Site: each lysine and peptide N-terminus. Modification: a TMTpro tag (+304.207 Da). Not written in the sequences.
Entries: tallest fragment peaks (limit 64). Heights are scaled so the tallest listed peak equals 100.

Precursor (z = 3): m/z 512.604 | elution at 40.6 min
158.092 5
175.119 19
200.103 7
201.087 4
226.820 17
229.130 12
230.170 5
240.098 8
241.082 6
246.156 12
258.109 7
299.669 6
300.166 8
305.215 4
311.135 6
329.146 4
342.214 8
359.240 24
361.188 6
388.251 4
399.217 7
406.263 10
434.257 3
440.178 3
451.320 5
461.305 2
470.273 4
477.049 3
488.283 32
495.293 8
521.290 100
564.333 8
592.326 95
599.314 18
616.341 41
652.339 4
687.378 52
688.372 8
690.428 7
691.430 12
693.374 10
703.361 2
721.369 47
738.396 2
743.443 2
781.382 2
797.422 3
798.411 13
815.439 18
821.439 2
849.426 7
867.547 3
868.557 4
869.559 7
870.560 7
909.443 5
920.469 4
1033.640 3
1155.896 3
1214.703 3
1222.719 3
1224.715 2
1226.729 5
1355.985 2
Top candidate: TDAEQAQELAR (prob. 99%)
Mods: only the fixed ones | Molecular formula: C57[13C]7H107N17[15N]2O24 | Calculated mass: 1534.7912 Da | Explained intensity: 79% | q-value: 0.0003
Ion assignments: 175.119 y(1) | 246.156 y(2) | 359.240 y(3) | 488.283 y(4) | 616.341 y(5) | 687.378 y(6) | 815.439 y(7) | 406.263 b(1) | 521.290 b(2) | 592.326 b(3) | 721.369 b(4) | 849.426 b(5) | 920.469 b(6) | 158.092 y(1)-NH3 | 229.130 y(2)-NH3 | 342.214 y(3)-NH3 | 470.273 y(4)-H2O | 599.314 y(5)-NH3 | 299.669 y(5)-H2O++ | 797.422 y(7)-H2O | 798.411 y(7)-NH3 | 399.217 y(7)-H2O++ | 703.361 b(4)-H2O | 564.333 a(3) | 693.374 a(4) | 200.103 int. QA | 201.087 int. AE | 240.098 int. EQ-H2O | 258.109 int. EQ | 311.135 int. AEQ-H2O | 329.146 int. AEQ | 305.215 whole tag

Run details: Proteins were cut into peptides with trypsin. The mass spectrometer used for acquisition was Orbitrap Fusion Lumos.